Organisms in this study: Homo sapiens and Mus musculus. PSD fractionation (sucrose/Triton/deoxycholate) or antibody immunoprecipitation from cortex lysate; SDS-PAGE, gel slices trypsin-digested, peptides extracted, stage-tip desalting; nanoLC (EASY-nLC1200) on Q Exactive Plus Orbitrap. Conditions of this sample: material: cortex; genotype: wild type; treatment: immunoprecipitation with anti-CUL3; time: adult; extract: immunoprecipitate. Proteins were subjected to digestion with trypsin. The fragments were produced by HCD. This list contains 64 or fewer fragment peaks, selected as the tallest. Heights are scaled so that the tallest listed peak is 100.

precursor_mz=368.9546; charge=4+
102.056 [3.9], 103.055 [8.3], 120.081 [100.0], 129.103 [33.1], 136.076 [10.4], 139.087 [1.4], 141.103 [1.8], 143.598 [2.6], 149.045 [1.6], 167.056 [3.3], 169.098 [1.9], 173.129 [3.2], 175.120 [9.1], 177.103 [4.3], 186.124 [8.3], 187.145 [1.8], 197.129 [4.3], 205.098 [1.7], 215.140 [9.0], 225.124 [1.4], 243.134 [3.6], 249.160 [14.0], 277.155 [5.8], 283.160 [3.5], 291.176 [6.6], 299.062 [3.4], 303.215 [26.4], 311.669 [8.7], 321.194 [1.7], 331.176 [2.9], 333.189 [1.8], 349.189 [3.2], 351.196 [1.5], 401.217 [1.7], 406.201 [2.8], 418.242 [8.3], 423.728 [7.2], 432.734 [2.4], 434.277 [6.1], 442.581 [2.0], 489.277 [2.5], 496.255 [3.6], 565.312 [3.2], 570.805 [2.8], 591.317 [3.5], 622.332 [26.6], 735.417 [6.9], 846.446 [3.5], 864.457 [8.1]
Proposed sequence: FGKYIEIGFDKR (very high, 99%)
Formula: C70H105N17O18
Monoisotopic mass: 1471.7823 Da
Precursor error: +4.7 ppm
Matched intensity: 78%
Backbone bonds with an ion: 11 of 11
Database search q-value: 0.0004
Precursor neutral mass: 1471.789 Da
Residues the ladder does not order: none
What each peak is: 102.056 is immonium E; 120.081 is immonium F; 136.076 is immonium Y; 143.598 is y2-NH3++; 175.120 is y1; 177.103 is a2; 186.124 is internal GK; 205.098 is b2; 215.140 is internal IE-CO; 225.124 is internal IE-H2O; 243.134 is internal IE; 249.160 is internal YI-CO; 277.155 is internal YI; 283.160 is y4++; 303.215 is y2; 311.669 is y5++; 333.189 is b3; 349.189 is internal GKY; 401.217 is y3-NH3; 406.201 is internal YIE; 418.242 is y3; 423.728 is y7-H2O++; 432.734 is y7++; 442.581 is y11+++; 489.277 is y8++; 496.255 is b4; 565.312 is y4; 570.805 is y9++; 622.332 is y5; 735.417 is y6; 846.446 is y7-H2O; 864.457 is y7